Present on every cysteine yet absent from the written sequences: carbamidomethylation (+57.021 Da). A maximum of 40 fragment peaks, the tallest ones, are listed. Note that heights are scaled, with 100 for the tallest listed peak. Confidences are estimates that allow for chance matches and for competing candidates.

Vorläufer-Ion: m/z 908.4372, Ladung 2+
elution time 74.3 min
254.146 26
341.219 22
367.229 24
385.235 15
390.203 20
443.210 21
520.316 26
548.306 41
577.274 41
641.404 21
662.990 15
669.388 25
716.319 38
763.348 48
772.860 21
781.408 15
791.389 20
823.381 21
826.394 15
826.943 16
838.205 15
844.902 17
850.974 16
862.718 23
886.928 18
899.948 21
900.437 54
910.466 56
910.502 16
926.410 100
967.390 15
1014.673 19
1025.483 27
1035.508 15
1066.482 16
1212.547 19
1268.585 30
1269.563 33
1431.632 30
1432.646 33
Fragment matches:
- y6, 926.410
- y5, 763.348
- b5, 548.306
- y4, 577.274
- y11^2, 716.319
- y11+i, 1432.646
- y10, 1268.585
- y11, 1431.632
- y7, 1025.483
- b3-H2O, 254.146
- b4-H2O, 367.229
- y12^2, 772.860
- y13^2, 823.381
- b8, 791.389
- b10-H2O, 1035.508
Peptide call: AVTLYGGEVYWTDWR, 99%
Chemical formula: C86H118N20O24
Theoretical neutral mass: 1814.8628 Da
Precursor mass error: -1.6 ppm
Matched intensity: 48%
Bonds covered: 8 of 14
Organism: Homo sapiens
Observed mass: 1814.860 Da
Specificity: one end was not made by the enzyme

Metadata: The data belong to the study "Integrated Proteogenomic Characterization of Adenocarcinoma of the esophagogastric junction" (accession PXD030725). The sample is from Homo sapiens. The sample: material: esophagogastric junction tissue. Proteolysis was carried out with trypsin. Measurements were performed with autoflex as the instrument.